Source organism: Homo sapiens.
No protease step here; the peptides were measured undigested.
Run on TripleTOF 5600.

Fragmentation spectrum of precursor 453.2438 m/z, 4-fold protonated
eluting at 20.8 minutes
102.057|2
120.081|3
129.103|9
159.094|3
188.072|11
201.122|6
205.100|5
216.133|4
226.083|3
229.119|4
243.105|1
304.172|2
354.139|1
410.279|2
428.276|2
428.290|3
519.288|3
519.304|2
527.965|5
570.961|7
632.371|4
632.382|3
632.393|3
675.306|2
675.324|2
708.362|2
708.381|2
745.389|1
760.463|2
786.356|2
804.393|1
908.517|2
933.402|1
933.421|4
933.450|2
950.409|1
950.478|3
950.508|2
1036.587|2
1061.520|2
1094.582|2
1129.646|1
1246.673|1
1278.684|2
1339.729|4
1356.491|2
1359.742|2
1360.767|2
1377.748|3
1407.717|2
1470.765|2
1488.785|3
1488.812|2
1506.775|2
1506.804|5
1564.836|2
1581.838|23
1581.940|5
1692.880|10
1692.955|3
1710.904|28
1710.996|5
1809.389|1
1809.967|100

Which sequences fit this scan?
VENQFREFKLSKVW [very high, 99%]

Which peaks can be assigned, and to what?
120.081 -> imm. F, 159.094 -> imm. W, 201.122 -> a2, 205.100 -> y1, 229.119 -> b2, 428.290 -> internal-LSKV, 519.288 -> y4, 527.965 -> y12^3+, 570.961 -> y13^3+, 632.382 -> y5, 745.389 -> b12-NH3^2+, 760.463 -> y6, 1036.587 -> y8, 1339.729 -> y10, 1488.785 -> b12-H2O, 1506.804 -> b12, 1564.836 -> y12-NH3, 1581.838 -> y12, 1692.880 -> y13-H2O, 1710.904 -> y13, 1809.967 -> parent

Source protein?
Transferrin receptor protein 1 (TFRC, P02786), residues 169 to 182.

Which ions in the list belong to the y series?
y1, y4, y5, y6, y8, y10, y12 and y13.

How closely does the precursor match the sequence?
The theoretical m/z is 453.2466, which gives an error of -6.2 ppm.